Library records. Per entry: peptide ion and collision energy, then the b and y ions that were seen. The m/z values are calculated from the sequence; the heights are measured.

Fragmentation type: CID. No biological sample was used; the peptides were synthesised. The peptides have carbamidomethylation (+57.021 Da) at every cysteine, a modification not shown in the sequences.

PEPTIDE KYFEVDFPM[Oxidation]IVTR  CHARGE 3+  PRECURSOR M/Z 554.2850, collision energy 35
1173.529 ... 0.01 <b9>
994.503 ... 0.01 <y8>
929.440 ... 0.36 <b7>
879.476 ... 0.02 <y7>
782.372 ... 0.22 <b6>
766.876 ... 0.04 <y12 2+>
743.868 ... 0.03 <b12 2+>
732.407 ... 0.28 <y6>
693.344 ... 0.04 <b11 2+>
685.345 ... 0.02 <y11 2+>
667.345 ... 0.10 <b5>
643.810 ... 0.06 <b10 2+>
635.354 ... 0.13 <y5>
611.810 ... 0.02 <y10 2+>
587.268 ... 0.10 <b9 2+>
568.277 ... 0.05 <b4>
513.750 ... 0.04 <b8 2+>
497.755 ... 0.08 <y8 2+>
488.319 ... 0.17 <y4>
465.224 ... 0.05 <b7 2+>
440.241 ... 0.24 <y7 2+>
439.234 ... 0.02 <b3>
391.690 ... 0.01 <b6 2+>
375.235 ... 0.13 <y3>
366.707 ... 1.00 <y6 2+>
276.167 ... 0.04 <y2>
175.119 ... 0.02 <y1>

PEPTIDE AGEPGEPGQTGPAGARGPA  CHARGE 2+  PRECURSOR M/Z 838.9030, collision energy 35
1277.576 ... 0.01 <b15>
1149.517 ... 0.02 <b13>
1136.581 ... 0.44 <y13>
982.506 ... 0.02 <y11>
981.427 ... 0.01 <b11>
924.406 ... 0.03 <b10>
854.448 ... 0.05 <y10>
823.358 ... 0.02 <b9>
803.384 ... 0.01 <y18 2+>
794.379 ... 0.03 <b18 2+>
774.874 ... 0.03 <y17 2+>
753.400 ... 0.06 <y9>
745.853 ... 0.02 <b17 2+>
717.342 ... 0.03 <b16 2+>
710.352 ... 1.00 <y16 2+>
696.379 ... 0.03 <y8>
568.794 ... 0.07 <y13 2+>
541.225 ... 0.15 <b6>
528.289 ... 0.04 <y6>
400.230 ... 0.02 <y4>
355.161 ... 0.02 <b4>

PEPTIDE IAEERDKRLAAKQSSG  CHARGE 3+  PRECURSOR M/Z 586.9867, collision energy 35
787.916 ... 0.02 <y14 2+>
761.415 ... 0.01 <y8>
755.428 ... 0.02 <b13 2+>
723.395 ... 0.02 <y13 2+>
714.342 ... 0.53 <b6>
691.399 ... 0.05 <b12 2+>
658.873 ... 0.06 <y12 2+>
580.823 ... 0.01 <y11 2+>
577.294 ... 0.04 <y6>
556.315 ... 0.02 <b9 2+>
523.309 ... 1.00 <y10 2+>
499.773 ... 0.01 <b8 2+>
459.262 ... 0.01 <y9 2+>

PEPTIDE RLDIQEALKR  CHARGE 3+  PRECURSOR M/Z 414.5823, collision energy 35
939.526 ... 0.03 <b8>
826.442 ... 0.07 <b7>
755.405 ... 0.21 <b6>
744.436 ... 0.05 <y6>
626.362 ... 0.35 <b5>
616.378 ... 0.79 <y5>
543.319 ... 0.22 <y9 2+>
534.314 ... 0.06 <b9 2+>
498.303 ... 0.93 <b4>
487.335 ... 0.80 <y4>
470.267 ... 0.07 <b8 2+>
429.264 ... 0.44 <y7 2+>
416.298 ... 0.01 <y3>
385.219 ... 1.00 <b3>
378.206 ... 0.18 <b6 2+>
372.722 ... 0.14 <y6 2+>
313.685 ... 0.14 <b5 2+>
308.692 ... 0.07 <y5 2+>
303.214 ... 0.38 <y2>
270.192 ... 0.06 <b2>
249.655 ... 0.03 <b4 2+>
244.171 ... 0.36 <y4 2+>
208.653 ... 0.09 <y3 2+>
175.119 ... 0.43 <y1>
135.600 ... 0.02 <b2 2+>

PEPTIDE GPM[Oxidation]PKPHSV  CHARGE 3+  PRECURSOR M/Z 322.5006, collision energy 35
454.737 ... 0.73 <y8 2+>
439.230 ... 0.21 <y4>
424.708 ... 0.45 <b8 2+>
406.210 ... 1.00 <y7 2+>
399.170 ... 0.09 <b4>
381.192 ... 0.39 <b7 2+>
332.692 ... 0.21 <y6 2+>
312.662 ... 0.03 <b6 2+>
264.136 ... 0.18 <b5 2+>
205.118 ... 0.24 <y2>
155.081 ... 0.12 <b2>
118.086 ... 0.06 <y1>

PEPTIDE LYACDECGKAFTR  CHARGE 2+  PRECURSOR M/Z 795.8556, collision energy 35
1416.592 ... 0.05 <b12>
1315.545 ... 0.13 <b11>
1314.557 ... 0.25 <y11>
1243.519 ... 0.19 <y10>
1168.476 ... 0.11 <b10>
1097.439 ... 0.08 <b9>
1083.489 ... 0.32 <y9>
969.344 ... 0.09 <b8>
968.462 ... 0.38 <y8>
912.323 ... 0.02 <b7>
839.419 ... 0.31 <y7>
752.292 ... 0.06 <b6>
739.314 ... 0.27 <y12 2+>
679.389 ... 0.19 <y6>
657.782 ... 1.00 <y11 2+>
623.249 ... 0.10 <b5>
622.367 ... 0.33 <y5>
542.248 ... 0.03 <y9 2+>
508.222 ... 0.02 <b4>
494.272 ... 0.34 <y4>
484.735 ... 0.04 <y8 2+>
423.235 ... 0.15 <y3>
420.213 ... 0.01 <y7 2+>
348.192 ... 0.05 <b3>
277.155 ... 0.07 <b2>
276.167 ... 0.07 <y2>

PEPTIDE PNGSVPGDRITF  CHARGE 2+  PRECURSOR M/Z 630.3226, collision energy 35
1162.585 ... 0.02 <y11>
1094.559 ... 0.02 <b11>
1048.542 ... 0.08 <y10>
993.511 ... 0.02 <b10>
991.521 ... 0.03 <y9>
904.489 ... 0.06 <y8>
880.427 ... 0.03 <b9>
805.420 ... 1.00 <y7>
724.326 ... 0.08 <b8>
708.367 ... 0.09 <y6>
651.346 ... 0.04 <y5>
609.299 ... 0.13 <b7>
581.796 ... 0.13 <y11 2+>
552.278 ... 0.05 <b6>
547.783 ... 0.34 <b11 2+>
536.319 ... 0.08 <y4>
524.775 ... 0.05 <y10 2+>
497.259 ... 0.07 <b10 2+>
496.264 ... 0.03 <y9 2+>
455.225 ... 0.12 <b5>
452.748 ... 0.02 <y8 2+>
440.717 ... 0.03 <b9 2+>
403.214 ... 0.03 <y7 2+>
380.218 ... 0.02 <y3>
356.156 ... 0.04 <b4>
269.124 ... 0.08 <b3>
267.134 ... 0.03 <y2>
212.103 ... 0.05 <b2>

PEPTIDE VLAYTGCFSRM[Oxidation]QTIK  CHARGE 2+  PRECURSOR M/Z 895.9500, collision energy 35
1644.787 ... 0.27 <b14>
1578.740 ... 0.10 <y13>
1531.703 ... 0.33 <b13>
1507.703 ... 0.12 <y12>
1430.656 ... 0.15 <b12>
1344.640 ... 0.35 <y11>
1302.597 ... 0.25 <b11>
1243.592 ... 0.46 <y10>
1186.571 ... 0.15 <y9>
1155.562 ... 0.42 <b10>
1026.540 ... 0.15 <y8>
999.460 ... 0.13 <b9>
912.428 ... 0.04 <b8>
879.472 ... 1.00 <y7>
846.416 ... 0.40 <y14 2+>
822.897 ... 0.31 <b14 2+>
792.440 ... 0.29 <y6>
789.874 ... 0.44 <y13 2+>
766.355 ... 0.48 <b13 2+>
765.360 ... 0.21 <b7>
754.355 ... 0.62 <y12 2+>
715.831 ... 0.19 <b12 2+>
672.824 ... 0.33 <y11 2+>
651.802 ... 0.35 <b11 2+>
636.339 ... 0.29 <y5>
622.300 ... 0.10 <y10 2+>
605.329 ... 0.13 <b6>
578.284 ... 0.10 <b10 2+>
548.308 ... 0.12 <b5>
513.774 ... 0.12 <y8 2+>
489.303 ... 0.12 <y4>
447.260 ... 0.13 <b4>
440.239 ... 0.04 <y7 2+>
361.245 ... 0.15 <y3>
284.197 ... 0.15 <b3>
260.197 ... 0.06 <y2>

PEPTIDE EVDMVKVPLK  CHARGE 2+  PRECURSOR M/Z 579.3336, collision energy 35
1011.554 ... 0.36 <b9>
929.549 ... 0.82 <y8>
814.522 ... 0.27 <y7>
801.417 ... 0.64 <b7>
683.481 ... 0.73 <y6>
584.413 ... 0.27 <y5>
514.812 ... 0.55 <y9 2+>
475.186 ... 0.27 <b4>
465.278 ... 0.82 <y8 2+>
456.318 ... 0.64 <y4>
407.765 ... 0.18 <y7 2+>
357.250 ... 1.00 <y3>
344.145 ... 0.18 <b3>
229.118 ... 0.09 <b2>

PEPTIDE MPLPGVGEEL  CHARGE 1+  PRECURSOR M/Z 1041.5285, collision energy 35
910.488 ... 0.18 <y9>
813.435 ... 0.17 <y8>
781.391 ... 0.08 <b8>
700.351 ... 1.00 <y7>
652.349 ... 0.02 <b7>
595.327 ... 0.08 <b6>
546.277 ... 0.01 <y5>

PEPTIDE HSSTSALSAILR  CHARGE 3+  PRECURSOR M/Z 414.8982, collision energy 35
771.363 ... 0.03 <b8>
684.331 ... 0.29 <b7>
672.440 ... 0.08 <y6>
571.247 ... 0.71 <b6>
559.356 ... 0.97 <y5>
553.314 ... 0.05 <y11 2+>
534.788 ... 0.18 <b11 2+>
509.798 ... 0.03 <y10 2+>
500.210 ... 0.13 <b5>
478.246 ... 0.37 <b10 2+>
472.324 ... 0.66 <y4>
466.282 ... 0.05 <y9 2+>
421.704 ... 0.24 <b9 2+>
401.287 ... 1.00 <y3>
386.185 ... 0.74 <b8 2+>
372.242 ... 0.13 <y7 2+>
342.669 ... 0.76 <b7 2+>
336.724 ... 0.42 <y6 2+>
312.130 ... 0.05 <b3>
288.203 ... 0.29 <y2>
286.127 ... 0.13 <b6 2+>
280.182 ... 0.39 <y5 2+>
236.666 ... 0.05 <y4 2+>
207.093 ... 0.05 <b4 2+>
201.147 ... 0.42 <y3 2+>
175.119 ... 0.16 <y1>

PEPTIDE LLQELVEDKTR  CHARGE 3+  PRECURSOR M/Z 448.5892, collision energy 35
615.838 ... 0.21 <y10 2+>
559.296 ... 1.00 <y9 2+>
495.267 ... 0.15 <y8 2+>
430.745 ... 0.04 <y7 2+>
374.203 ... 0.03 <y6 2+>
355.234 ... 0.02 <b3>
324.669 ... 0.01 <y5 2+>
260.148 ... 0.02 <y4 2+>
227.175 ... 0.12 <b2>